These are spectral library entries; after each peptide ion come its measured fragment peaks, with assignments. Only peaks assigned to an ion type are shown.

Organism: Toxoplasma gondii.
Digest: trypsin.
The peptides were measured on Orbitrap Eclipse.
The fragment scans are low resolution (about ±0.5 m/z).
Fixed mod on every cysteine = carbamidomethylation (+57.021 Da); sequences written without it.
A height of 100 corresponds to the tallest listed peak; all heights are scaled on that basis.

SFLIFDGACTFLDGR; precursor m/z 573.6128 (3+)
    mz=120.10 int=93 <immonium F>
    mz=175.14 int=38 <y1>
    mz=207.11 int=100 <a2>
    mz=232.12 int=69 <y2>
    mz=235.15 int=84 <b2>
    mz=347.17 int=43 <y3>
    mz=348.21 int=62 <b3>
    mz=460.34 int=79 <y4>
    mz=567.61 int=24 <prec-H2O(3+)>
    mz=607.43 int=63 <y5>
    mz=708.47 int=76 <y6>
    mz=709.49 int=27 <y6 iso1>
    mz=868.49 int=42 <y7>
    mz=1111.55 int=24 <y10>
How sure: confident, 99%

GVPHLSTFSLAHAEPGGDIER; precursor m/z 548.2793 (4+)
    mz=110.08 int=21 <immonium H>
    mz=120.09 int=59 <immonium F>
    mz=129.10 int=100 <a2>
    mz=157.14 int=49 <b2>
    mz=175.07 int=29 <y1>
    mz=304.28 int=15 <y2>
    mz=372.30 int=15 <y7(2+)>
    mz=417.29 int=39 <y3>
    mz=540.98 int=30 <y10(2+)>
    mz=589.35 int=17 <y5>
    mz=646.60 int=48 <y6 or y18(3+)>
    mz=676.60 int=43 <y13(2+)>
    mz=678.90 int=48 <y19(3+)>
    mz=743.55 int=42 <y7>
    mz=750.32 int=23 <y14(2+)>
    mz=844.27 int=37 <y16(2+)>
    mz=872.54 int=25 <y8>
    mz=900.76 int=35 <y17(2+)>
    mz=943.55 int=33 <y9>
How sure: confident, 99%